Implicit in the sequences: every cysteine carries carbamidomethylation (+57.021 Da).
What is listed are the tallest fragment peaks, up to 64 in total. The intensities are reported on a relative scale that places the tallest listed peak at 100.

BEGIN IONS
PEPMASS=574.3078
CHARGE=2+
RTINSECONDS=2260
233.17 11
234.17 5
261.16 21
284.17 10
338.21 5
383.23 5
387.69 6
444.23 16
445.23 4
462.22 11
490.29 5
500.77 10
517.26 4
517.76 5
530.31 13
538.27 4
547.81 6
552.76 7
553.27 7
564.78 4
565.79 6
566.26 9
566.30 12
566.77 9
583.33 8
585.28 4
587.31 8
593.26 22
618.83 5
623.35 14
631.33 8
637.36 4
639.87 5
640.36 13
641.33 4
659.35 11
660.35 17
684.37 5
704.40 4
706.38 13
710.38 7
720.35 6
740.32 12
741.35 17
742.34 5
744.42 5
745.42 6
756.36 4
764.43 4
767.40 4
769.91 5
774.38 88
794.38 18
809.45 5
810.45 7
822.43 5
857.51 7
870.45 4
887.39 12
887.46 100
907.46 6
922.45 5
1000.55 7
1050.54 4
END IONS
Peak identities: 887.46 is y7, 774.38 is y6, 261.16 is b2, 444.23 is y7^2, 530.31 is y4, 659.35 is y5, 233.17 is a2, 284.17 is y2, 500.77 is y8^2, 1000.55 is y8, 565.79 is prec-NH3^2, 387.69 is y6^2, 756.36 is y6-H2O, 641.33 is y5-H2O, 870.45 is y7-NH3
Plausible peptides:
1. FLIDEFVHK (secure, 99%)
Modified residues: none | Monoisotopic mass: 1146.6073 Da | Explained intensity: 46% | Bonds covered: 6 of 8 | Observed mass: 1146.601 Da | Residues whose order the peaks leave open: F6-V7, H8-K9

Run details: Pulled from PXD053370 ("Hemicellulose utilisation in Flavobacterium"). The sample is from Flavobacterium sp. F52. Conditions of this sample: strain: DSM2064 (UW101); material: whole cells; medium: minimal A medium with xyloglucan. Protein digestion was performed with trypsin. MS/MS acquired on Orbitrap Fusion.